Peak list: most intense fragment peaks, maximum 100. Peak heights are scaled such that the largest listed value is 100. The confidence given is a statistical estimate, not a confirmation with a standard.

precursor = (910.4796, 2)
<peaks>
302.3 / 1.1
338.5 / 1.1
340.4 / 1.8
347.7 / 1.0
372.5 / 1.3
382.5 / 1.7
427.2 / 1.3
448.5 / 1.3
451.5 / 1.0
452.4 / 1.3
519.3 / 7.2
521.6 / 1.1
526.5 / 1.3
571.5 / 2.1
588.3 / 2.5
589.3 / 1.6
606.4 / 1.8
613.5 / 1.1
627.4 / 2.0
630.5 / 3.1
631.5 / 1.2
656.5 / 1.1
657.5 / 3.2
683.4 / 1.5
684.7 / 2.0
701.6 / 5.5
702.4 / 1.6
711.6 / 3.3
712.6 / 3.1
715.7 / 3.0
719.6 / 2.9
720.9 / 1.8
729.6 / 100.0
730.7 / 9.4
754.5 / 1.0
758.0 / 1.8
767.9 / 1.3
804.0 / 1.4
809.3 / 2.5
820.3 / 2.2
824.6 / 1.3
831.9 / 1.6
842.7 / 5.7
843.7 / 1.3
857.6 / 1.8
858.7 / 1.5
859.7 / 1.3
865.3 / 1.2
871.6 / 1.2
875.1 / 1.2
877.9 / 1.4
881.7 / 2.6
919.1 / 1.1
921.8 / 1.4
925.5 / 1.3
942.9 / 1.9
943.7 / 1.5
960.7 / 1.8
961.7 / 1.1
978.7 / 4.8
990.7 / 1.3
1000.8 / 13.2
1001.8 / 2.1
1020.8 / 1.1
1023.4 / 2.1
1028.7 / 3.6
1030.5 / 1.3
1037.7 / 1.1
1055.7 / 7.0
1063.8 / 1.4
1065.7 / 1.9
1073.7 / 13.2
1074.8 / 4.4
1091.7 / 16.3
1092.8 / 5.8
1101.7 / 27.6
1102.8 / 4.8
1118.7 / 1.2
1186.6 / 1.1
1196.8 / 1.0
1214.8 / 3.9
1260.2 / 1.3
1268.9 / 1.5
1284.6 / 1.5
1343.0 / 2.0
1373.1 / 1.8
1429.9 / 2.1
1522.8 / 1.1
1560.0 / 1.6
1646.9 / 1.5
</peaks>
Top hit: ATFASQITTGIPIAE(cam)SR
Confidence in the match: moderate, 70%
Also possible: none
Measured neutral mass: 1818.945 Da
Marked peaks:
y4 519.3
y6 729.6
y7 842.7
y9 1000.8
y10 1101.7
y11 1214.8
y12 1343.0
y13 1429.9
y13++ 715.7
b7 719.6
b10 978.7
b11 1091.7
y6-H2O 711.6
y8-H2O 881.7
b6-H2O 588.3
b7-H2O 701.6
b11-H2O 1073.7
y6 isotope 730.7
y7 isotope 843.7
y9 isotope 1001.8
b11 isotope 1092.8
y10 isotope 1102.8

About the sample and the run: Organism: Drosophila melanogaster. Sample conditions: strain: S2; material: cells, immunoprecipitated gel band. Enzyme: trypsin. The mass spectrometer used was LTQ Orbitrap Elite, with CID as the fragmentation method. Low-resolution MS/MS; allow 0.5 m/z on fragment masses.